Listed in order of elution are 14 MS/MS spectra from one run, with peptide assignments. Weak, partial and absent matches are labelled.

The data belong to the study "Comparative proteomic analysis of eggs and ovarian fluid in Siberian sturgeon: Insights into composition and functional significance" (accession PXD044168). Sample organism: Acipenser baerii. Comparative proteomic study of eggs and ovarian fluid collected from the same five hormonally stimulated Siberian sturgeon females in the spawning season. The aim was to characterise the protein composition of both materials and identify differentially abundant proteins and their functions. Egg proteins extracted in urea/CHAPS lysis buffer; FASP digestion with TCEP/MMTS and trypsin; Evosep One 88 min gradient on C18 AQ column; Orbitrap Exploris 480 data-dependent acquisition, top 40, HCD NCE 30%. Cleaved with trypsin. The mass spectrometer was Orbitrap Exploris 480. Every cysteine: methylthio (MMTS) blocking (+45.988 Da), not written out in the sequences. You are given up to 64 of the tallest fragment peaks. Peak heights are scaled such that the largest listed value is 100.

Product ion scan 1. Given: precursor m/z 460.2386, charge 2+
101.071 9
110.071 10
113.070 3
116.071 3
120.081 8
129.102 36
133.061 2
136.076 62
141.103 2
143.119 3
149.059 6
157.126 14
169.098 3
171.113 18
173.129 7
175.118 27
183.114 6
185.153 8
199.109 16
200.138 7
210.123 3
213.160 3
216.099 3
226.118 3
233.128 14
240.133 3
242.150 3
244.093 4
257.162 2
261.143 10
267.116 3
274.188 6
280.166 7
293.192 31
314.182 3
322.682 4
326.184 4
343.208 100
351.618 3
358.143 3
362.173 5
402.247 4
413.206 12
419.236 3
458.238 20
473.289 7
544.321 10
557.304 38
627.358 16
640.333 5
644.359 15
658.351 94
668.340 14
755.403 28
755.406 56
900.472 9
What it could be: {"YPTVDPAR via the M+1 peak": "99%"}
Intensity explained: 54%
What each peak is: [(136.076, "imm Y"), (141.103, "int. PA-CO"), (169.098, "int. PA"), (171.113, "int. PT-CO"), (175.118, "y1"), (199.109, "int. PT"), (233.128, "a2"), (326.184, "y3-NH3"), (343.208, "y3"), (362.173, "b3"), (458.238, "y4"), (557.304, "y5"), (658.351, "y6"), (755.403, "y7")]

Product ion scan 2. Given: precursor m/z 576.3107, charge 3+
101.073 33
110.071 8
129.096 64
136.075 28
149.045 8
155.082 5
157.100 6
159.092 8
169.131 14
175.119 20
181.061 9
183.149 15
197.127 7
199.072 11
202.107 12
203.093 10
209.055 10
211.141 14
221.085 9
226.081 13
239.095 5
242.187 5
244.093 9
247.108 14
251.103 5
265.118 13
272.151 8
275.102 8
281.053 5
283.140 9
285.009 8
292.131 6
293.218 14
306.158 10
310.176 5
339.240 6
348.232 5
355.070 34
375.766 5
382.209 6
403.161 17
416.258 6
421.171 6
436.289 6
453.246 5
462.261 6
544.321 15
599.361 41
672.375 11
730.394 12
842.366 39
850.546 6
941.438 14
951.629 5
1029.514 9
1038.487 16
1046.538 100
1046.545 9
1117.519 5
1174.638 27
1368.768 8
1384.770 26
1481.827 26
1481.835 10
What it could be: {"ENPPLKPNYQQLQR via the M+2 peak": "99%"}
Intensity explained: 34%
What each peak is: [(136.075, "imm Y"), (175.119, "y1"), (226.081, "b2-H2O"), (244.093, "b2"), (339.240, "int. PLK"), (416.258, "y3"), (421.171, "b4-NH3"), (436.289, "int. PPLK"), (462.261, "y11+++"), (544.321, "y4"), (672.375, "y5"), (1029.514, "y8-NH3"), (1046.538, "y8"), (1174.638, "y9"), (1384.770, "y11"), (1481.827, "y12")]

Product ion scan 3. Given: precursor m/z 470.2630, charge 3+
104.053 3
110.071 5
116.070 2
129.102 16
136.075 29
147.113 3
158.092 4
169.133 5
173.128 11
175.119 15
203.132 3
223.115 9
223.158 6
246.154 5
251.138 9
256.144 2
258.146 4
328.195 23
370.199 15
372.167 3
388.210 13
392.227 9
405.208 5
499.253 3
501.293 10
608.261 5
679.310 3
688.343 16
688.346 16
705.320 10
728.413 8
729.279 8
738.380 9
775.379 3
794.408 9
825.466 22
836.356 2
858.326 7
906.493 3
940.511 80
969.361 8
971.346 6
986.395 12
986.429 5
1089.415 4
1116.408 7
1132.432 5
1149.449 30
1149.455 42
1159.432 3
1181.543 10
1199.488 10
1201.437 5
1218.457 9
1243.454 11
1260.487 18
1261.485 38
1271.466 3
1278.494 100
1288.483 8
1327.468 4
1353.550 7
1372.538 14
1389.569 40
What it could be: {"HLHIIYEINQK via the M+1 peak": "50%", "something else": "50%"}
What each peak is: [(110.071, "imm H"), (129.102, "y1-H2O"), (136.075, "imm Y"), (147.113, "y1"), (223.158, "a2"), (258.146, "y2-NH3"), (370.199, "b3-H2O"), (388.210, "b3"), (501.293, "b4"), (794.408, "y6"), (906.493, "b7")]

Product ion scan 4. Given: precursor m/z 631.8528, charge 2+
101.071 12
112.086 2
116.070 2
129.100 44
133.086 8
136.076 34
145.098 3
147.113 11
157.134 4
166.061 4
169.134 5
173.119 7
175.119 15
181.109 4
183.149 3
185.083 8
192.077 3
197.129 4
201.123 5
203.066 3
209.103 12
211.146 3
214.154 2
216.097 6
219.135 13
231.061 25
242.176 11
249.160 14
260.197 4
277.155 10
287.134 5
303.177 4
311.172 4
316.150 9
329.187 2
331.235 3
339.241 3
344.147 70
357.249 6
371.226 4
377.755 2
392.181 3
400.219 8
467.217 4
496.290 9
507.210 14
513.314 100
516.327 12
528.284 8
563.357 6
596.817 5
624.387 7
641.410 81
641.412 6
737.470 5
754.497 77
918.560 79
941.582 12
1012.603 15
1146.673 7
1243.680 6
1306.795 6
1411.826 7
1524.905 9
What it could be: {"DDLYIKPIQR via the M+2 peak": "99%"}
Intensity explained: 57%
What each peak is: [(101.071, "imm Q"), (112.086, "imm R-NH3"), (136.076, "imm Y"), (175.119, "y1"), (183.149, "int. PI-CO"), (203.066, "a2"), (211.146, "int. PI"), (231.061, "b2"), (249.160, "int. LY-CO"), (277.155, "int. LY"), (303.177, "y2"), (316.150, "a3"), (339.241, "int. IKP"), (344.147, "b3"), (377.755, "y6++"), (392.181, "int. DLY"), (496.290, "y4-NH3"), (507.210, "b4"), (513.314, "y4"), (624.387, "y5-NH3"), (641.410, "y5"), (737.470, "y6-NH3"), (754.497, "y6")]

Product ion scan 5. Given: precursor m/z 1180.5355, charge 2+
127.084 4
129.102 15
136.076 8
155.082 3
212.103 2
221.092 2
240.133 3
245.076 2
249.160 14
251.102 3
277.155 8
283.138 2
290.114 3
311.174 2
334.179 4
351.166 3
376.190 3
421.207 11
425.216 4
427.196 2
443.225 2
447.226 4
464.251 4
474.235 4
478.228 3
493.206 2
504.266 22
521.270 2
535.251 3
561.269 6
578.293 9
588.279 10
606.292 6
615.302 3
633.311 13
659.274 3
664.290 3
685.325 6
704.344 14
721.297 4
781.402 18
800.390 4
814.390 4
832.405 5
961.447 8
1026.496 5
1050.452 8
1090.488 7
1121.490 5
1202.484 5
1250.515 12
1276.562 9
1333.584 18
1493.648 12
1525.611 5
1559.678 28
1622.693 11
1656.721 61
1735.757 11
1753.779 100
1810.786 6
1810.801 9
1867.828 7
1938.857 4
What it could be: {"LYGSAGGPPPEGGEEEQAEKDEL via the M+1 peak": "99%"}
Intensity explained: 73%
What each peak is: [(136.076, "imm Y"), (155.082, "int. GP"), (212.103, "int. GGP"), (221.092, "int. YG"), (245.076, "int. DE"), (249.160, "a2"), (277.155, "b2"), (334.179, "b3"), (421.207, "b4"), (474.235, "b5-H2O"), (478.228, "int. PPPEG"), (504.266, "y4"), (535.251, "int. PPPEGG"), (578.293, "a7"), (588.279, "b7-H2O"), (606.292, "b7"), (615.302, "y5-H2O"), (633.311, "y5"), (685.325, "b8-H2O"), (704.344, "y6"), (800.390, "b9"), (814.390, "y7-H2O"), (832.405, "y7"), (961.447, "y8"), (1026.496, "b11"), (1090.488, "y9"), (1276.562, "y11"), (1333.584, "y12"), (1559.678, "y14"), (1656.721, "y15"), (1735.757, "y16-H2O"), (1753.779, "y16"), (1810.801, "y17"), (1867.828, "y18"), (1938.857, "y19")]

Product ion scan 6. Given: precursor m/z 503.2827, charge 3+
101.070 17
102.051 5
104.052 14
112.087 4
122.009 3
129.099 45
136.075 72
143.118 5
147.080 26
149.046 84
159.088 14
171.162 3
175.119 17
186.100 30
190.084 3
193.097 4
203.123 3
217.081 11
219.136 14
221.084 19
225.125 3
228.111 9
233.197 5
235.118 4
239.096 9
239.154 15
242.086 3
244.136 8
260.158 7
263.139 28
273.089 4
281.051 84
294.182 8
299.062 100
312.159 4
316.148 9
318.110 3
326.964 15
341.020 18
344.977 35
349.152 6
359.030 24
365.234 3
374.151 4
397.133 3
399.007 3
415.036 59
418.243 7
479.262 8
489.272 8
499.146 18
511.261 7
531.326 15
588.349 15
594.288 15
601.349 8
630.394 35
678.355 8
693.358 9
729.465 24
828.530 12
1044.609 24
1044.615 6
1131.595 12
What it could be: {"YGQISEVVVIKDR via the M+2 peak": "99%"}
Intensity explained: 23%
What each peak is: [(101.070, "imm Q"), (112.087, "imm R-NH3"), (136.075, "imm Y"), (175.119, "y1"), (193.097, "a2"), (316.148, "int. SEV"), (349.152, "b3"), (365.234, "y6++"), (418.243, "y3"), (531.326, "y4"), (630.394, "y5"), (729.465, "y6"), (828.530, "y7"), (1044.609, "y9")]

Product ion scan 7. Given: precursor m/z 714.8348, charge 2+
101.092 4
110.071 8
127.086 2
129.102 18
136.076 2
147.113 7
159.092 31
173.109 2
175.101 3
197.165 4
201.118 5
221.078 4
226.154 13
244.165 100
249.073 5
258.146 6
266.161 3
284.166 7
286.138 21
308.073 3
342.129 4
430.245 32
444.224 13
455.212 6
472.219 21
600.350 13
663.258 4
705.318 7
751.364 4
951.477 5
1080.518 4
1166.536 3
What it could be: {"VCVETVESGVMTK via the M+1 peak": "90%"}
Intensity explained: 15%
What each peak is: [(129.102, "y1-H2O"), (147.113, "y1"), (221.078, "a2"), (249.073, "b2"), (705.318, "parent-H2O++"), (751.364, "y7"), (951.477, "y9"), (1080.518, "y10")]

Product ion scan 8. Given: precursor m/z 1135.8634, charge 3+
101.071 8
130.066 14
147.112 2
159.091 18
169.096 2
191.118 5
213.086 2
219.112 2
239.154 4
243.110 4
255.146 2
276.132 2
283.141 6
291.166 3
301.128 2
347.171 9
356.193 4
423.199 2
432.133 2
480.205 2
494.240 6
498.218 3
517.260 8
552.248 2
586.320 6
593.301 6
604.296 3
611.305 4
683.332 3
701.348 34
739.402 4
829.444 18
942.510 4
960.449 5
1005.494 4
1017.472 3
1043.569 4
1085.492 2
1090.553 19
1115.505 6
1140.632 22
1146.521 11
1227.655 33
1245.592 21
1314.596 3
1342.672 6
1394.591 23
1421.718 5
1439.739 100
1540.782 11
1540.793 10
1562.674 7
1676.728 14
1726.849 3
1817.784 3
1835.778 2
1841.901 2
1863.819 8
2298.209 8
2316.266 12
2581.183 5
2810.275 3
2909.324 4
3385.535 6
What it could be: {"AFQFVETHGEVCPAN[+0.9840]WTPDSPTIKPSPEGSK via the M+2 peak": "75%", "AFQFVETHGEVCPANWTPDSPTIKPSPEGSK via the M+3 peak": "15%"}
Deamidation and a 13C precursor both add about 1 Da.
What each peak is, taking the likeliest candidate: [(101.071, "imm Q"), (147.112, "y1"), (159.091, "imm W"), (169.096, "int. PA"), (191.118, "a2"), (213.086, "int. PD"), (219.112, "b2"), (276.132, "int. FQ"), (291.166, "y3"), (347.171, "b3"), (423.199, "int. FQF"), (494.240, "b4"), (498.218, "int. PDSPT"), (517.260, "y5"), (593.301, "b5"), (604.296, "y6"), (611.305, "int. PDSPTI"), (683.332, "y7-H2O"), (701.348, "y7"), (829.444, "y8"), (942.510, "y9"), (960.449, "b8"), (1005.494, "y19++"), (1017.472, "b9"), (1043.569, "y10"), (1140.632, "y11"), (1146.521, "b10"), (1227.655, "y12"), (1245.592, "b11"), (1342.672, "y13"), (1394.591, "b12"), (1421.718, "y14-H2O"), (1439.739, "y14"), (1540.782, "y15"), (1562.674, "b14"), (1726.849, "y16"), (1835.778, "a16"), (1841.901, "y17"), (1863.819, "b16"), (2581.183, "y24")]

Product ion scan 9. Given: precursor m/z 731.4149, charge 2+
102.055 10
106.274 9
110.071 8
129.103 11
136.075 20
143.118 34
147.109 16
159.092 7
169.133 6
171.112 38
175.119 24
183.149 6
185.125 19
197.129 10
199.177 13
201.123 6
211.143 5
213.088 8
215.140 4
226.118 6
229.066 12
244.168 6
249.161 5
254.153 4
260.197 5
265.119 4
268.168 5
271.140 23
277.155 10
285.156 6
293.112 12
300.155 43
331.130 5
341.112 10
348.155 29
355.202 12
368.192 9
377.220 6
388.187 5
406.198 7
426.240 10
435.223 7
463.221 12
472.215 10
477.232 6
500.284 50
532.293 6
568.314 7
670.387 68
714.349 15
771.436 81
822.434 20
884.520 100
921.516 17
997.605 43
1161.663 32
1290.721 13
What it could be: {"AVEYLLTGIPVER via the M+2 peak": "99%"}
Intensity explained: 63%
What each peak is: [(102.055, "imm E"), (136.075, "imm Y"), (143.118, "a2"), (169.133, "int. PV-CO"), (171.112, "b2"), (175.119, "y1"), (183.149, "int. IP-CO"), (197.129, "int. PV"), (211.143, "int. IP"), (215.140, "int. LT"), (249.161, "int. YL-CO"), (265.119, "int. EY-CO"), (268.168, "int. GIP"), (277.155, "int. YL"), (293.112, "int. EY"), (300.155, "b3"), (377.220, "y7-H2O++"), (388.187, "int. EYL-H2O"), (406.198, "int. EYL"), (435.223, "a4"), (463.221, "b4"), (500.284, "y4"), (670.387, "y6"), (771.436, "y7"), (884.520, "y8"), (997.605, "y9")]

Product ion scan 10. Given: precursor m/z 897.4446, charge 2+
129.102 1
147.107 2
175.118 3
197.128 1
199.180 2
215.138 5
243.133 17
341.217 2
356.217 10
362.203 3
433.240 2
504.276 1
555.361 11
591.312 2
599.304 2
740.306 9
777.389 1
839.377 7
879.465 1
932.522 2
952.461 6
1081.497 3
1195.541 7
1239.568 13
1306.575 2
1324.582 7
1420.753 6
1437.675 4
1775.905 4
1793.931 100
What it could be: {"IELLENELVCSAASQK via the M+1 peak": "99%"}
Intensity explained: 37%
What each peak is: [(129.102, "y1-H2O"), (215.138, "a2"), (243.133, "b2"), (356.217, "b3"), (362.203, "y3"), (433.240, "y4"), (504.276, "y5"), (591.312, "y6"), (740.306, "y7"), (839.377, "y8"), (952.461, "y9"), (1081.497, "y10"), (1195.541, "y11"), (1306.575, "y12-H2O"), (1324.582, "y12"), (1437.675, "y13")]

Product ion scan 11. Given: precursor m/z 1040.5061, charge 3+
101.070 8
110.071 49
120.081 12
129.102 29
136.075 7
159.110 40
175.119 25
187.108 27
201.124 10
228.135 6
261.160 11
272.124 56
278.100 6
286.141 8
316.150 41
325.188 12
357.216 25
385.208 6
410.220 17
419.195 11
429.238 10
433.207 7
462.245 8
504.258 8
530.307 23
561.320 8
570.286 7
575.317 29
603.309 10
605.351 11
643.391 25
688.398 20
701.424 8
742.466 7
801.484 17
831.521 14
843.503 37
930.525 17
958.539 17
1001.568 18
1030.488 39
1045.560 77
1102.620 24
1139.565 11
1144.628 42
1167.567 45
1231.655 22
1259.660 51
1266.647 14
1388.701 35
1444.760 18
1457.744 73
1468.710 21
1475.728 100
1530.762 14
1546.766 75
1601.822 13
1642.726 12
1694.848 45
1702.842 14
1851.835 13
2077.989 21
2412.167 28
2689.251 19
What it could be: {"SVELCKPAGVHVCTGSPEETAEILGTLER via the M+2 peak": "90%"}
Intensity explained: 42%
What each peak is: [(110.071, "imm H"), (159.110, "a2"), (175.119, "y1"), (187.108, "b2"), (228.135, "int. AGV"), (316.150, "b3"), (325.188, "int. PAGV"), (429.238, "b4"), (462.245, "int. PAGVH"), (575.317, "y5"), (688.398, "y6"), (801.484, "y7"), (930.525, "y8"), (1001.568, "y9"), (1030.488, "b10"), (1102.620, "y10"), (1139.565, "a11"), (1167.567, "b11"), (1231.655, "y11"), (1266.647, "b12"), (1457.744, "y13"), (1601.822, "y15"), (1642.726, "b16-H2O"), (1702.842, "y16"), (1851.835, "y17"), (2412.167, "y23"), (2689.251, "y25")]

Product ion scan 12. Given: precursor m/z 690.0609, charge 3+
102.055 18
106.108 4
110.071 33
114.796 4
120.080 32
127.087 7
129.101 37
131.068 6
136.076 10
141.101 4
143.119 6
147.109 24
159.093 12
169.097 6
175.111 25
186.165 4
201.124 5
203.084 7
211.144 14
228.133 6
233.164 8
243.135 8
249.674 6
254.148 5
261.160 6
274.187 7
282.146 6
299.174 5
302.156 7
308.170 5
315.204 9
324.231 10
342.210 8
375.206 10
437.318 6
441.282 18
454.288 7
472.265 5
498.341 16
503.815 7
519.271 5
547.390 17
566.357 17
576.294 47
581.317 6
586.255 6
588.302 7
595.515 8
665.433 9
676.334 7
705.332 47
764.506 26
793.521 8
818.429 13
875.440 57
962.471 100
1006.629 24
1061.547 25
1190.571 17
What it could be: {"VNKVPLLLEVSGLEGNMVR via the M+1 peak": "99%"}
Intensity explained: 55%
What each peak is: [(102.055, "imm E"), (211.144, "int. PL"), (243.135, "int. LE"), (261.160, "b5-NH3++"), (274.187, "y2"), (324.231, "int. PLL"), (342.210, "b3"), (441.282, "b4"), (503.815, "b9++"), (519.271, "y4"), (566.357, "int. PLLLE"), (576.294, "y5"), (705.332, "y6"), (764.506, "b7"), (818.429, "y7"), (875.440, "y8"), (962.471, "y9"), (1006.629, "b9"), (1061.547, "y10"), (1190.571, "y11")]

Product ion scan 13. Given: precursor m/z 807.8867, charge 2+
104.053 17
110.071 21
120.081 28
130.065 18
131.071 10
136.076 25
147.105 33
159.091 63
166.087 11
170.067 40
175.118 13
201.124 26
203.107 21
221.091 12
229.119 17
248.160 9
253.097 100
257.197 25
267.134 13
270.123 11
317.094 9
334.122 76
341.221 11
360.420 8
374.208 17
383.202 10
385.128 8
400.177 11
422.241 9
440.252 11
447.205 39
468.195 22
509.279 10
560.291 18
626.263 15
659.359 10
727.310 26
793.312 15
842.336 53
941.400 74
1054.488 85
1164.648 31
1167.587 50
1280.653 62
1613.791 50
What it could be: {"WM[+15.9949]LLLVDTSAACTK via the M+1 peak": "85%", "something else": "15%"}
Intensity explained: 47%
What each peak is: [(104.053, "imm M"), (159.091, "imm W"), (248.160, "y2"), (270.123, "b2-CH4SO"), (334.122, "b2"), (374.208, "int. M[+15.9949]LL"), (447.205, "b3"), (468.195, "y4"), (560.291, "b4"), (626.263, "y6"), (727.310, "y7"), (842.336, "y8"), (941.400, "y9"), (1054.488, "y10"), (1280.653, "y12")]

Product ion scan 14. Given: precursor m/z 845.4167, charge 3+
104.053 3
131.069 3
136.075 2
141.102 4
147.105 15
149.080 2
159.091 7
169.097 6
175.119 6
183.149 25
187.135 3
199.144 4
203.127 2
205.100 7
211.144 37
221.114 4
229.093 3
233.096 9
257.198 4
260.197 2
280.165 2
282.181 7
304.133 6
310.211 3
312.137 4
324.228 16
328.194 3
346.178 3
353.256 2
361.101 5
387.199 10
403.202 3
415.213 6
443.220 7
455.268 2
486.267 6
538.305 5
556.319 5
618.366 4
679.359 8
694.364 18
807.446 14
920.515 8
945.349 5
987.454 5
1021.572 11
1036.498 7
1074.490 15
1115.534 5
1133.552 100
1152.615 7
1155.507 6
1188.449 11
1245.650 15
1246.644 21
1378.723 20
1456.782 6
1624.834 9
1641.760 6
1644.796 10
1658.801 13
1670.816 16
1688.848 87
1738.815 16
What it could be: {"APLVNNWPCNPEMTLIAHVPDR via the M+1 peak": "90%"}
Intensity explained: 23%
What each peak is: [(104.053, "imm M"), (141.102, "a2"), (159.091, "imm W"), (169.097, "b2"), (175.119, "y1"), (282.181, "b3"), (310.211, "int. PLV"), (346.178, "int. MTL"), (361.101, "int. PCN"), (387.199, "y3"), (486.267, "y4"), (694.364, "y6"), (807.446, "y7"), (1021.572, "y9"), (1152.615, "y10"), (1155.507, "b10"), (1378.723, "y12"), (1641.760, "y14"), (1738.815, "y15")]